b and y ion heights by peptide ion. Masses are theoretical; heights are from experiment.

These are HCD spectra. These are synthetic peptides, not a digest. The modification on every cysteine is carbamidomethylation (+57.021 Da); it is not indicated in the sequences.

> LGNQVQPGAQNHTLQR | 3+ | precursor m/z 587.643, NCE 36
171.113 110 b2
175.119 160 y1
285.156 130 b3
303.178 90 y2
327.688 20 y5++
384.709 20 y6++
413.214 100 b4
416.262 120 y3
448.738 10 y7++
484.257 60 y8++
512.283 30 b5
512.768 130 y9++
517.309 210 y4
561.294 999 y10++
654.368 200 y5
768.411 220 y6
896.470 100 y7
967.507 50 y8
1024.528 130 y9
1121.581 490 y10
1249.640 50 y11

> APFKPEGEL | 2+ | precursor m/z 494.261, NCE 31
132.102 330 y1
169.097 190 b2
316.166 50 b3
318.166 10 y3
428.714 40 b8++
444.261 60 b4
458.742 999 y8++
544.261 480 y5
672.356 260 y6
727.377 70 b7
819.425 460 y7
856.420 250 b8
916.477 100 y8

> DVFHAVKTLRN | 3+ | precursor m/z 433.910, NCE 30
133.061 140 y1
215.103 160 b2
252.150 30 y4++
289.162 50 y2
316.198 60 y5++
401.251 100 y7++
402.246 160 y3
469.780 569 y8++
499.230 80 b4
503.294 440 y4
543.314 999 y9++
570.267 130 b5
592.849 60 y10++
631.389 180 y5
669.336 50 b6
730.457 220 y6
801.494 460 y7

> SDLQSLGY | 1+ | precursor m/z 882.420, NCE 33
182.081 120 y1
203.066 340 b2
239.103 390 y2
316.150 999 b3
352.187 80 y3
439.219 40 y4
444.209 340 b4
531.241 579 b5
567.277 70 y5
644.325 50 b6
701.346 50 b7

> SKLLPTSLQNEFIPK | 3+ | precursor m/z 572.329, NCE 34
147.113 120 y1
216.134 110 b2
244.166 999 y2
270.181 50 b5++
329.218 100 b3
357.250 90 y3
442.302 350 b4
504.318 70 y4
539.355 30 b5
606.335 10 b11++
633.361 50 y5
637.343 40 y11++
640.403 40 b6
727.435 170 b7
747.404 180 y6
840.519 40 b8
875.462 120 y7
968.578 20 b9
988.546 30 y8
1075.578 40 y9
1176.626 20 y10
1211.663 30 b11
1358.731 20 b12

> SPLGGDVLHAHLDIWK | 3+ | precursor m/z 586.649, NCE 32
147.113 190 y1
185.092 589 b2
298.176 90 b3
333.192 330 y2
355.198 40 b4
406.227 30 y6++
438.732 20 b9++
441.745 30 y7++
446.276 160 y3
510.275 160 y8++
527.246 10 b6
561.303 80 y4
566.817 80 y9++
616.351 120 y10++
626.314 10 b7
656.836 60 b13++
673.864 30 y11++
674.387 90 y5
702.375 140 y12++
713.378 20 b14++
730.886 999 y13++
739.398 10 b8
787.428 579 y14++
811.446 130 y6
835.954 30 y15++
882.483 150 y7
1019.542 130 y8
1132.626 40 y9

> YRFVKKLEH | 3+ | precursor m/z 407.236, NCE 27
156.077 999 y1
234.124 10 b3++
263.653 310 y4++
285.119 190 y2
320.172 160 b2
327.700 130 y5++
347.705 40 b5++
377.235 30 y6++
398.203 460 y3
411.753 330 b6++
450.769 50 y7++
467.240 280 b3
468.295 130 b7++
526.298 450 y4
528.819 20 y8++
532.816 300 b8++
566.309 460 b4
654.393 100 y5
694.404 360 b5
822.498 20 b6

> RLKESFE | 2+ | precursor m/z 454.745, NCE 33
148.060 999 y1
264.169 90 b4++
270.192 250 b2
295.129 569 y2
307.685 310 b5++
381.219 420 b6++
398.287 490 b3
527.330 839 b4
614.362 719 b5
639.298 40 y5
761.430 320 b6

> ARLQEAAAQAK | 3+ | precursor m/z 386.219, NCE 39
147.113 478 y1
218.150 898 y2
228.146 999 b2
235.148 58 b4++
299.669 29 b5++
341.230 507 b3
346.208 217 y3
417.246 753 y4
469.288 970 b4
488.283 652 y5
559.320 188 y6
598.331 811 b5
669.368 101 b6
688.362 29 y7
740.405 29 b7